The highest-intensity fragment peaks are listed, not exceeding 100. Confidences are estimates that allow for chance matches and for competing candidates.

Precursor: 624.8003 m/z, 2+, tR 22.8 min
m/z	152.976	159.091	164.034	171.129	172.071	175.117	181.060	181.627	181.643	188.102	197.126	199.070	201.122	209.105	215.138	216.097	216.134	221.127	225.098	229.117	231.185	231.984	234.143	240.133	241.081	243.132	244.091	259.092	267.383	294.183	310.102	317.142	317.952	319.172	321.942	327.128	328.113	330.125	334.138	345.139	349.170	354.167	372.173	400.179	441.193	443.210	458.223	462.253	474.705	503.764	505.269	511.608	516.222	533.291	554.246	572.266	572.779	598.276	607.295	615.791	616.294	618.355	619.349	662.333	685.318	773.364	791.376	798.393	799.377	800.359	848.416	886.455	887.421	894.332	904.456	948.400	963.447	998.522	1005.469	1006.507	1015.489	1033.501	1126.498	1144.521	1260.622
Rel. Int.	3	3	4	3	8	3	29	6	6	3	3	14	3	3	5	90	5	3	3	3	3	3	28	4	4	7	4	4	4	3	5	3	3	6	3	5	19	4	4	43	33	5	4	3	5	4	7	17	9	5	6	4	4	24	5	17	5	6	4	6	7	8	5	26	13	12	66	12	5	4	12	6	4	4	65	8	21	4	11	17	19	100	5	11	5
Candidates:
* SQELEEAIDSK 0.99
Calculated mass: 1247.5881 Da | Organism: Saccharomyces cerevisiae | Precursor neutral mass: 1247.586 Da | Residues the ladder does not order: S1-Q2, S10-K11
Annotated peaks:
m/z 234.143: y2 +SK
m/z 349.170: y3 +D
m/z 462.253: y4 +I
m/z 533.291: y5 +A
m/z 662.333: y6 +E
m/z 791.376: y7 +E
m/z 904.456: y8 +L
m/z 1033.501: y9 +E
m/z 216.097: b2 +SQ
m/z 345.139: b3 +E
m/z 458.223: b4 +L
m/z 216.134: y2-H2O
m/z 773.364: y7-H2O
m/z 886.455: y8-H2O
m/z 1015.489: y9-H2O
m/z 199.070: b2-NH3
m/z 327.128: b3-H2O
m/z 328.113: b3-NH3
m/z 441.193: b4-NH3
m/z 188.102: a2
m/z 317.142: a3
m/z 615.791: precursor-H2O^2
m/z 201.122: internal ID-CO
m/z 215.138: internal EL-CO
m/z 229.117: internal ID
m/z 241.081: internal EE-H2O
m/z 243.132: internal EL
m/z 259.092: internal EE
m/z 354.167: internal ELE-H2O
m/z 372.173: internal ELE
m/z 443.210: internal LEEA
m/z 616.294: precursor-H2O^2 13C

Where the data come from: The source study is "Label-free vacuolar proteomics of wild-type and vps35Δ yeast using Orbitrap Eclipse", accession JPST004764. Origin (species): Saccharomyces cerevisiae. Recorded for this sample: strain: BY4741; material: isolated vacuoles; genotype: vps35 deletion; time: stationary phase. Proteins were subjected to digestion with trypsin. Fragmentation by HCD; spectra measured on Orbitrap Eclipse.